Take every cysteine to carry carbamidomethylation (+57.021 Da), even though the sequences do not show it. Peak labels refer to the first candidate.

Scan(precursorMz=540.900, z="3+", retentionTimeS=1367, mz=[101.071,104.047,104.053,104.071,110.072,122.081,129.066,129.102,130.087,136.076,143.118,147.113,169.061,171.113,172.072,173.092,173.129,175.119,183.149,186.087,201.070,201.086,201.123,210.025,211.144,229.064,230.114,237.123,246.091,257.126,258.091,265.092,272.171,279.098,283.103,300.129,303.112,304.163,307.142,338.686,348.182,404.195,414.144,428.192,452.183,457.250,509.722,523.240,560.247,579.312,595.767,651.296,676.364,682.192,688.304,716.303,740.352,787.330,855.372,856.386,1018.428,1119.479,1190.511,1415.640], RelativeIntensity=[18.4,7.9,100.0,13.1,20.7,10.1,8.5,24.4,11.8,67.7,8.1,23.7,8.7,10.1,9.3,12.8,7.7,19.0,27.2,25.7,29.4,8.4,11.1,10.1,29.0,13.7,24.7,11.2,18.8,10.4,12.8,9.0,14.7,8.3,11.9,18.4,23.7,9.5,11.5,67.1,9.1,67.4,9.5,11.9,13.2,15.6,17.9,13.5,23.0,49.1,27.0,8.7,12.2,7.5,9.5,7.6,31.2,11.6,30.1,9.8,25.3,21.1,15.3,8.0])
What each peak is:
- y1, 147.11
- y2, 307.14
- y3, 404.20
- y6, 740.35
- y7, 855.37
- y7 2+, 428.19
- y8, 1018.43
- y8 2+, 509.72
- y9, 1119.48
- y9 2+, 560.25
- y10, 1190.51
- y10 2+, 595.77
- y12 2+, 688.30
- b2, 246.09
- b3, 303.11
- y1-H2O, 129.10
- y1-NH3, 130.09
- y4-H2O, 523.24
- b2-NH3, 229.06
- b4-NH3, 414.14
- internal NG, 172.07
- internal AT, 173.09
- internal GQ, 186.09
- internal GQA, 257.13
- internal PC, 258.09
- internal YD, 279.10
- internal NGQ, 300.13
- imm. Q, 101.07
- imm. M, 104.05
- imm. H, 110.07
- imm. Y, 136.08
Possible sequences:
  MNGQATYDAQHPCK [99%]
Chemical formula: C66H101N21O23S2 | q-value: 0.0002 | Residues whose order the peaks leave open: M1-N2, A9-H11

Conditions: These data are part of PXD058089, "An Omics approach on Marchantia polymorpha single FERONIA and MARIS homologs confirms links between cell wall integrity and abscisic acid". Species sampled: Marchantia polymorpha. Sample details: run type: fraction series; material: thallus with rhizoids; pooled conditions: Tak-1, Tak-2, Mpfer-1, Mpmri-1; extract: strong cation exchange fractionation; fraction: SCX fraction 6. The digestion used trypsin. These are HCD spectra acquired on Q Exactive Plus.